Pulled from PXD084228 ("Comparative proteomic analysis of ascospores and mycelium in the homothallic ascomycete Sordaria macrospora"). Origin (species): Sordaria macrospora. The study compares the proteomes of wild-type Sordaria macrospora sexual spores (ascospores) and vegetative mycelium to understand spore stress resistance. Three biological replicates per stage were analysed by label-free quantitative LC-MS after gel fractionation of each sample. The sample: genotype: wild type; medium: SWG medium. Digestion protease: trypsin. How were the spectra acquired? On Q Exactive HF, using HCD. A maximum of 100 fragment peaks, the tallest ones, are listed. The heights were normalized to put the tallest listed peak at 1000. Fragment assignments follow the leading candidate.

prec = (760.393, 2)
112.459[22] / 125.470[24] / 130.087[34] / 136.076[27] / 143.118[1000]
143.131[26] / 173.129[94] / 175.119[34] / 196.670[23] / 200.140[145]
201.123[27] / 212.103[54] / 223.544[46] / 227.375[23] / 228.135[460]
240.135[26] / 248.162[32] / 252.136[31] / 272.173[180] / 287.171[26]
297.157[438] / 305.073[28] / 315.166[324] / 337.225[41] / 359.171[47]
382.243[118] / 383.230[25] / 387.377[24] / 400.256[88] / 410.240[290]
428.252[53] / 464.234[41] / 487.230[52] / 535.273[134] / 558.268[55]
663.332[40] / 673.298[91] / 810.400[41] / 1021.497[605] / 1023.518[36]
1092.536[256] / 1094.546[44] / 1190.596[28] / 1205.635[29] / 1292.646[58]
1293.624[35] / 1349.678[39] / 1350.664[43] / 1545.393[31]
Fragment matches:
- a1, 143.118
- y9, 1021.497
- b2, 228.135
- b3-18, 297.157
- b3, 315.166
- b4-18, 410.240
- y10, 1092.536
- a2, 200.140
- y5, 535.273
- SI-28 internal, 173.129
- PNFQAD internal, 673.298
- a4, 400.256
- y12, 1292.646
- PNFQA internal, 558.268
- PN internal, 212.103
- b4, 428.252
- PNFQ internal, 487.230
- PNF internal, 359.171
- y4, 464.234
- y7, 810.400
- y6, 663.332
- y13, 1349.678
- y1-17, 130.087
- y2, 248.162
- SI internal, 201.123
- a3, 287.171
Possible sequences:
1. (cam)-LGSIAPNFQADTTK	strong, 90%
Formula: C66H106N18O23
Theoretical neutral mass: 1518.7678 Da
Bond coverage: 10 of 13
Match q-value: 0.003
Species: Sordaria macrospora